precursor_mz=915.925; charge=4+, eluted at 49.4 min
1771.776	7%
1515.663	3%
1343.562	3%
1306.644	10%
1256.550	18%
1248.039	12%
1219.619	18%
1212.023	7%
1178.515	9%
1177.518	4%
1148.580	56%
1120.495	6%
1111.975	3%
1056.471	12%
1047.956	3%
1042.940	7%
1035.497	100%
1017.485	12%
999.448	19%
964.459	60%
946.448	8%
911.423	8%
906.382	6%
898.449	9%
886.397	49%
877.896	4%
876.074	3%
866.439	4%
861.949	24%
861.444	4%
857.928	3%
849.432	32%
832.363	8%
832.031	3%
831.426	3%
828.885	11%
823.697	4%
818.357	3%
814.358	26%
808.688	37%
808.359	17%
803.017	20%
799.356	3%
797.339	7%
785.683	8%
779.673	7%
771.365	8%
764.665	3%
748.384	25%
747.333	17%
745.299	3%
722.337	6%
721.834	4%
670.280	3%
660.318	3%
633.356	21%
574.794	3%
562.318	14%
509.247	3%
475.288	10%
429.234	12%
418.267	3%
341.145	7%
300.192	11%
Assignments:
* 418.27 = y4+
* 475.29 = y5+ +G
* 562.32 = y6+ +S
* 633.36 = y7+ +A
* 748.38 = y8+ +D
* 849.43 = y9+ +T
* 964.46 = y10+ +D
* 1035.50 = y11+ +A
* 1148.58 = y12+ +L
* 574.79 = y12++
* 1219.62 = y13+ +A
* 1306.64 = y14+ +S
* 300.19 = b3+ +SLV
* 429.23 = b4+ +E
* 898.45 = b8+
* 721.83 = b13++
* 771.37 = b14++ +V
* 828.89 = b15++ +D
* 1771.78 = b16+ +D
* 886.40 = b16++
* 999.45 = b18++ +PE
* 1056.47 = b19++ +N
* 1120.50 = b20++ +Q
* 747.33 = b20+++
* 1177.52 = b21++ +N
* 814.36 = b22+++ +S
* 1256.55 = b23++ +A
* 831.43 = y9-H2O+
* 946.45 = y10-H2O+
* 1017.49 = y11-H2O+
* 509.25 = y11-H2O++
* 1047.96 = b19-NH3++
* 1111.98 = b20-NH3++
* 1212.02 = b22-H2O++
* 1248.04 = b23-NH3++
* 911.42 = p-NH3++++
* 341.15 = internal-PEN
* 670.28 = internal-PENQNS
* 722.34 = b13++ M+1
Call: SLVEPKEDEKGDDVDDPENQNSALADTDASGGLTK with an M+1 precursor, 0.90
Elemental formula: C149H239N41O66 | Monoisotopic mass: 3658.6606 Da | Explained intensity: 77% | Bond coverage: 21 of 34 | Measured neutral mass: 3659.671 Da (M+1 peak) | Order taken from the database: S1-V3, P5-D8, E9-D13, P17-E18, G32-K35

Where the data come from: This sample is of Homo sapiens origin. Recorded for this sample: strain: A549; material: cells; treatment: TNF-alpha; extract: FLAG-TNF receptor complex pull-down, in-gel digestion; method: SILAC labelling; fraction: 1. Peptides were generated by digestion with trypsin. Which fragmentation method? HCD.